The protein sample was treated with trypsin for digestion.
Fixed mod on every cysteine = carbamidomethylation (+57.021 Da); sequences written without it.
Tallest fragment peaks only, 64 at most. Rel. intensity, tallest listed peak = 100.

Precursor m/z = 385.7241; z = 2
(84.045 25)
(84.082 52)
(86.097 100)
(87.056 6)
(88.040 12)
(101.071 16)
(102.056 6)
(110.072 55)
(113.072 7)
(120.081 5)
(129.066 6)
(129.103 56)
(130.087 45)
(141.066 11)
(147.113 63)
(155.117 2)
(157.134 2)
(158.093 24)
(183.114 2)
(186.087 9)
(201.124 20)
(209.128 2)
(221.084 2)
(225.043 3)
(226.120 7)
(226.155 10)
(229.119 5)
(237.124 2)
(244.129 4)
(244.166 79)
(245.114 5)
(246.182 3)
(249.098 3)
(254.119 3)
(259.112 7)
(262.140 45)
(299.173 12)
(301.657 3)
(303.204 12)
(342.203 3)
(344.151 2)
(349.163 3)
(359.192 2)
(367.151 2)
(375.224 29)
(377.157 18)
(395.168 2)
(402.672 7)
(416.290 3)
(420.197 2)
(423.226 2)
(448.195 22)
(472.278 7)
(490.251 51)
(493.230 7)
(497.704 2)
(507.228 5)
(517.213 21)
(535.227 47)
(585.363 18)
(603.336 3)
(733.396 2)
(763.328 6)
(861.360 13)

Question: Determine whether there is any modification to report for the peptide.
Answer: No, there is none to report.

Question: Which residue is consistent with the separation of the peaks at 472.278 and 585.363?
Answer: The spacing comes out at 113.085. That corresponds to leucine or isoleucine (L/I), residue mass 113.084.

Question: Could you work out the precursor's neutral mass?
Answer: Neutral mass: 769.434 Da; formula: (m/z − 1.00728) × 2.

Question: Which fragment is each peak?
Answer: imm K-NH3 84.082, imm L/I 86.097, a1 87.056, imm D 88.040, y1-H2O 129.103, y1-NH3 130.087, y1 147.113, a2 158.093, b2 186.087, y2-H2O 226.155, y2 244.166, b3 299.173, internal LID 342.203, y3 359.192, y4 472.278, y5 585.363

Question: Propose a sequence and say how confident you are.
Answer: NALIDPK
Estimated confidence: 0.95

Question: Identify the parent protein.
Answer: dCTP deaminase (dcd, O25136, Helicobacter pylori), residues 56 to 62.